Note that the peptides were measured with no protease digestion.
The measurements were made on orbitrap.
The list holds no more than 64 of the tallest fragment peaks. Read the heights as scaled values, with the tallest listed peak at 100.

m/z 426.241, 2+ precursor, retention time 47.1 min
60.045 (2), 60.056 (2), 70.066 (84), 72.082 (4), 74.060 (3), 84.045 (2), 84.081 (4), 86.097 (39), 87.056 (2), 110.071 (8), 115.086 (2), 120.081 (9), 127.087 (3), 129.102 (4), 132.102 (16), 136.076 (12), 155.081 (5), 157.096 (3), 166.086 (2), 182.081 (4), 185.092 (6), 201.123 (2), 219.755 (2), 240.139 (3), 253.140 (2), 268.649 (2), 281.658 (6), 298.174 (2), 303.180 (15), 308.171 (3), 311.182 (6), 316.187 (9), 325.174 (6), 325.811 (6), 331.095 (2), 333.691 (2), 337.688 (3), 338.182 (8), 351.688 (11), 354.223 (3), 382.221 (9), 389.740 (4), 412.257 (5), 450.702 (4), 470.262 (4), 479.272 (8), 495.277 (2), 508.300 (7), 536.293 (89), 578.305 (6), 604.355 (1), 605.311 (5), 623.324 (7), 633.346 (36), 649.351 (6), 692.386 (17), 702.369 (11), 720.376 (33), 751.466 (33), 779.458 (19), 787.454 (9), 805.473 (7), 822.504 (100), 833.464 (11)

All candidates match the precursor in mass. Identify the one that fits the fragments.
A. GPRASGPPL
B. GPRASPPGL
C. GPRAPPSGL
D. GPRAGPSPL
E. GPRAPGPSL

Candidate E. Count the b and y ions that match: 7 for A, 6 for B, 8 for C, 10 for D and 12 for E.

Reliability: firm, 99%
Fragment ions: 60.045 imm. S, 70.066 imm. P, 86.097 imm. L/I, 127.087 a2, 132.102 y1, 155.081 b2, 157.096 internal-PS-CO, 185.092 internal-PS, 201.123 y2-H2O, 240.139 b5^2+, 268.649 b6^2+, 298.174 y3-H2O, 308.171 b7-H2O^2+, 311.182 b3, 316.187 y3, 351.688 b8-H2O^2+, 354.223 a4, 382.221 b4, 470.262 y5, 479.272 b5, 508.300 a6, 536.293 b6, 633.346 b7, 692.386 a8, 702.369 b8-H2O, 720.376 b8